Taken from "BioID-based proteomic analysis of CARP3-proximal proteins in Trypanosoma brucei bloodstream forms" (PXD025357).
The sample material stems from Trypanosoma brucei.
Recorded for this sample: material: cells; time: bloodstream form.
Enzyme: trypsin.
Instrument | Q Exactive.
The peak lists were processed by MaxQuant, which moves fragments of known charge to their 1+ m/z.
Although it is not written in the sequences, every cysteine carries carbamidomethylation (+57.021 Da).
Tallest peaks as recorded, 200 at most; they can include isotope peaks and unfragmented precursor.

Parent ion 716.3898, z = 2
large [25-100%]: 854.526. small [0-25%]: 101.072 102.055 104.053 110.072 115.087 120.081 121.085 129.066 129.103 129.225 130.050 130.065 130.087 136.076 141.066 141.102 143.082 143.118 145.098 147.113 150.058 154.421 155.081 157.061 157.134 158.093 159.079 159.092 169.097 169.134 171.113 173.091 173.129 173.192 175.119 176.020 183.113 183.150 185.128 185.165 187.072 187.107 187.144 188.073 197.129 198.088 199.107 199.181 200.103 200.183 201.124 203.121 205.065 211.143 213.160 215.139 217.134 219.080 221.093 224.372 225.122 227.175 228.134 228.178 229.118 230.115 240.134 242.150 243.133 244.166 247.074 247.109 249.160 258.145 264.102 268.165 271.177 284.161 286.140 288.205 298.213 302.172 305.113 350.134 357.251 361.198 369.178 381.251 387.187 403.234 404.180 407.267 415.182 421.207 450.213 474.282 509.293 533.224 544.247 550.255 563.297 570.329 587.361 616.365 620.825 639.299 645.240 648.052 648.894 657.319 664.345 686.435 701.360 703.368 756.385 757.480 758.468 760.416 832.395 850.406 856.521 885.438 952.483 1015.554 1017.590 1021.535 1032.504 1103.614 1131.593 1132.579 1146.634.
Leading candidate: GEVEYPAVLLWR, probable, 90%
Modified residues: none; Formula: C68H102N16O18; Calculated monoisotopic mass: 1430.7558 Da; Stretches of unproven order: G1-E2
Fragment ions: 102.06 (imm(E)), 136.08 (imm(Y)), 141.10 (int. PA-CO), 143.12 (int. AV-CO), 158.09 (y1-NH3), 159.08 (a2), 159.09 (imm(W)), 169.10 (int. PA), 171.11 (int. AV), 175.12 (y1), 185.17 (int. VL-CO), 187.07 (b2), 188.07 (b2 isotope), 199.18 (int. LL-CO), 200.18 (int. LL-CO isotope), 201.12 (int. EV-CO), 213.16 (int. VL), 227.18 (int. LL), 228.18 (int. LL isotope), 229.12 (int. EV), 258.15 (a3), 268.17 (int. PAV), 286.14 (b3), 361.20 (y2), 381.25 (int. PAVL), 387.19 (a4), 415.18 (b4), 474.28 (y3), 587.36 (y4), 686.44 (y5), 757.48 (y6), 854.53 (y7), 1017.59 (y8), 1146.63 (y9)